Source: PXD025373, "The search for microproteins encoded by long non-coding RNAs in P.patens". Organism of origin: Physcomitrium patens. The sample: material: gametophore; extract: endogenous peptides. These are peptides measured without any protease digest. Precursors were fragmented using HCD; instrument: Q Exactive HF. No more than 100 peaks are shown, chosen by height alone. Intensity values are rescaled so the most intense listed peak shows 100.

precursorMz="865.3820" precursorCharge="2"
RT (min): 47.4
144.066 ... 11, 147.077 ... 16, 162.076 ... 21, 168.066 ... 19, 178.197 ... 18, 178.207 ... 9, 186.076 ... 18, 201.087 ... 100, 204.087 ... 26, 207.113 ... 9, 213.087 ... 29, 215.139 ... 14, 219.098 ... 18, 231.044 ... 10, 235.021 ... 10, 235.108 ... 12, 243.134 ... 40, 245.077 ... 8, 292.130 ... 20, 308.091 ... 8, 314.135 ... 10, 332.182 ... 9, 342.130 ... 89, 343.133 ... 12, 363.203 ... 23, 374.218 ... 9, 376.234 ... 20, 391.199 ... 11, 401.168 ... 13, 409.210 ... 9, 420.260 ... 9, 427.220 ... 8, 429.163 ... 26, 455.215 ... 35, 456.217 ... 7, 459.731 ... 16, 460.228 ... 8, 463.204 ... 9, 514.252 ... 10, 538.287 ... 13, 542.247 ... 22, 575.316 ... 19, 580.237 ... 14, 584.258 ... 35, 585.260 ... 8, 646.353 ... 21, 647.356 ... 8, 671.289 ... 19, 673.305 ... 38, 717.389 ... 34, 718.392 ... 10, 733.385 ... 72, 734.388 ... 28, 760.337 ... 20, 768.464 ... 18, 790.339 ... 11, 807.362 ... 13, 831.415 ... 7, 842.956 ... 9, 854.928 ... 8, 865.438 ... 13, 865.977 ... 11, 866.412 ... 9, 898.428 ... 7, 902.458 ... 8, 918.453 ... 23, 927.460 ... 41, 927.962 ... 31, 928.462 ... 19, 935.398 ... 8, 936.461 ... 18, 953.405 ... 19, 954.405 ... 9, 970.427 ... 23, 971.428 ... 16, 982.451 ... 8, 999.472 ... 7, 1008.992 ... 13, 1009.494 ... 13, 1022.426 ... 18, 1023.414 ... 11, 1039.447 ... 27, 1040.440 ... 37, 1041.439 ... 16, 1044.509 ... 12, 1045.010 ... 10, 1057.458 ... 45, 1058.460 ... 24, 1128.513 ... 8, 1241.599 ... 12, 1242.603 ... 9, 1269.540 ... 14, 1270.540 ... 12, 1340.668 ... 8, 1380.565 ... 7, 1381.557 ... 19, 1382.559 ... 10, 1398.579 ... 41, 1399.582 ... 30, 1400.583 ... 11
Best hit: YAGVSTNNYSPDELEA (prob. 99%)
Monoisotopic mass: 1728.7479 Da; Cleavages seen: 9 of 15; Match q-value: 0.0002; Order not fixed by the main ion series: Y1-A2, S5-N8, P11-D12, E15-A16
Identified fragments: y2 (219.098) | y3 (332.182) | y6 (673.305) | y7 (760.337) | b2 (235.108) | b3 (292.130) | b4 (391.199) | b8 (807.362) | b9 (970.427) | b10 (1057.458) | b12 (1269.540) | b13 (1398.579) | y2-H2O (201.087) | b8-NH3 (790.339) | b9-NH3 (953.405) | b10-H2O (1039.447) | b10-NH3 (1040.440) | b13-H2O (1380.565) | b13-NH3 (1381.557) | a2 (207.113) | a4 (363.203) | int. PDE (342.130) | int. SPDE (429.163) | int. PDEL (455.215) | int. PDELE (584.258) | int. PDE iso1 (343.133) | int. PDEL iso1 (456.217) | int. PDELE iso1 (585.260) | b9-NH3 iso1 (954.405) | b9 iso1 (971.428) | b10-NH3 iso1 (1041.439) | b10 iso1 (1058.460) | b12 iso1 (1270.540) | b13-NH3 iso1 (1382.559) | b13 iso1 (1399.582) | b13 iso2 (1400.583)